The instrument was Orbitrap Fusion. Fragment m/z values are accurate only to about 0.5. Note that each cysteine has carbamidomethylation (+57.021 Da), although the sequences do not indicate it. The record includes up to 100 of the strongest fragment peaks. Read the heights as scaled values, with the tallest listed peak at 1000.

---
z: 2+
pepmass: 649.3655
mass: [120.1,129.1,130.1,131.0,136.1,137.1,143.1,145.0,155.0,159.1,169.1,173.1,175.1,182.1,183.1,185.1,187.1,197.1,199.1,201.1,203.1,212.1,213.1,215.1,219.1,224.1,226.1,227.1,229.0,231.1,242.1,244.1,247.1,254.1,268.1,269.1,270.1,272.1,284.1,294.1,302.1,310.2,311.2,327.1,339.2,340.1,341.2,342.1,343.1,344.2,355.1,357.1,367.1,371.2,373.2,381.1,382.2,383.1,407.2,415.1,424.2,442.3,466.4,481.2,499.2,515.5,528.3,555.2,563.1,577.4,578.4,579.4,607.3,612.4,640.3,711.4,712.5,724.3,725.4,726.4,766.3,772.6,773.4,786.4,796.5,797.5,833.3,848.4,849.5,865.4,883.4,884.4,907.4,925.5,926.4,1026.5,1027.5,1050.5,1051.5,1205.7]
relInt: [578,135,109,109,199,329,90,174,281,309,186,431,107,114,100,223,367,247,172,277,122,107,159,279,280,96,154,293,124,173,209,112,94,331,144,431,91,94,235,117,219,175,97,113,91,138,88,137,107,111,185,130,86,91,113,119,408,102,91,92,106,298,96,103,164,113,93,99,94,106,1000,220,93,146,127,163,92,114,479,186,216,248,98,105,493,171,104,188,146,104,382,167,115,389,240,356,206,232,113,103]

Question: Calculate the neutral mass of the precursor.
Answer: 1296.716 Da, calculated as (m/z − 1.00728) × 2.

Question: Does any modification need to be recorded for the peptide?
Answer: Yes, the peptide carries a heavy SILAC label on K13.

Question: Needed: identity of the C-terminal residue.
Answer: That is lysine (K).

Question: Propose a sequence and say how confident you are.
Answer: GTLTEAFPVLGGK(+8.01) (prob. 0.99)

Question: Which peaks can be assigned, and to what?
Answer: immonium F (120.1) | a2 (131.0) | y1-H2O (137.1) | y1 (155.0) | b2 (159.1) | y2 (212.1) | a3 (244.1) | b3-H2O (254.1) | y3 (269.1) | b3 (272.1) | b4-H2O (355.1) | b4 (373.2) | y4 (382.2) | y4 13C (383.1) | y5 (481.2) | b6-H2O (555.2) | y6 (578.4) | y6 13C (579.4) | precursor-H2O 2+ (640.3) | y7 (725.4) | y7 13C (726.4) | y8 (796.5) | y8 13C (797.5) | y9-H2O (907.4) | y9 (925.5) | y9 13C (926.4) | y10 (1026.5) | y10 13C (1027.5)

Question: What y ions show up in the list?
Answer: y1, y2, y3, y4, y5, y6, y7, y8, y9 and y10.

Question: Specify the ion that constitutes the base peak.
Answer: m/z 578.4 = y6; the last 6 residues (PVLGGK), charge 1+.

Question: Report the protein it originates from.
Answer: Tripeptidyl-peptidase 2 (TPP2, P29144), residues 716 to 728.

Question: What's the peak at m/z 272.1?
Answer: The signal at m/z 272.1 is annotated b3: the first 3 residues (GTL), charge 1+.